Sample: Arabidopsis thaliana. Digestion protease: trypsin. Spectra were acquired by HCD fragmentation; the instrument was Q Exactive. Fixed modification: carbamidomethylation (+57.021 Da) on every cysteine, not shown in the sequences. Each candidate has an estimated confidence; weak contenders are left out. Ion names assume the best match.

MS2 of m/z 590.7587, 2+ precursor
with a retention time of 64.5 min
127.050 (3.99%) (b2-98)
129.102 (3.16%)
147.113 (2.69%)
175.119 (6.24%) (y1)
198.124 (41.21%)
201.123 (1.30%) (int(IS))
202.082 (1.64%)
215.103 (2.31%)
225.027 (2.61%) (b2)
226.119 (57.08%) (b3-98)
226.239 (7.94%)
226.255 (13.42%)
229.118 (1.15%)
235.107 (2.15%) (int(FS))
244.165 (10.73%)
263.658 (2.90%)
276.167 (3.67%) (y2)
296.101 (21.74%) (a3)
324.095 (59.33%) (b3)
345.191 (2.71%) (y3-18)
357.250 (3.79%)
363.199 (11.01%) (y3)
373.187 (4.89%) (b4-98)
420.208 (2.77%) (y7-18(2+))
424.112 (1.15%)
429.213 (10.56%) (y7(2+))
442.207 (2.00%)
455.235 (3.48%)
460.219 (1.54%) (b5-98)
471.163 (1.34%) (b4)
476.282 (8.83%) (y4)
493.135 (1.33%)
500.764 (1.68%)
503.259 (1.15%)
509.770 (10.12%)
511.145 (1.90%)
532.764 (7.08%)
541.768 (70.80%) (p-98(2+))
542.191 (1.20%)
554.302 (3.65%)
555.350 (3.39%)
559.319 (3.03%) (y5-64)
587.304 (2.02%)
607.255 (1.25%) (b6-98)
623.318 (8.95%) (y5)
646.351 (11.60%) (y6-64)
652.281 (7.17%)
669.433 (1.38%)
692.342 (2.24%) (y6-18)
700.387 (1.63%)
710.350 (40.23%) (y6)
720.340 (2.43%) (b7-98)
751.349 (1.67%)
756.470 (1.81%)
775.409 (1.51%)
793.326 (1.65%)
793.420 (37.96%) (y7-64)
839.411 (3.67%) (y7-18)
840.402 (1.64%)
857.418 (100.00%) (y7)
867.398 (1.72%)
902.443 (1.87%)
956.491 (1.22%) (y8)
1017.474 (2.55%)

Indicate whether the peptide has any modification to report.
Yes - phosphorylation on S1 and oxidation on M6.

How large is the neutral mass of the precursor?
Take the m/z, subtract 1.00728, multiply what remains by 2, and you get 1179.503 Da.

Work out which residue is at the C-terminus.
R (arginine).

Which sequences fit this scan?
S(ph)GVFSM(ox)ISTR
How sure: 99%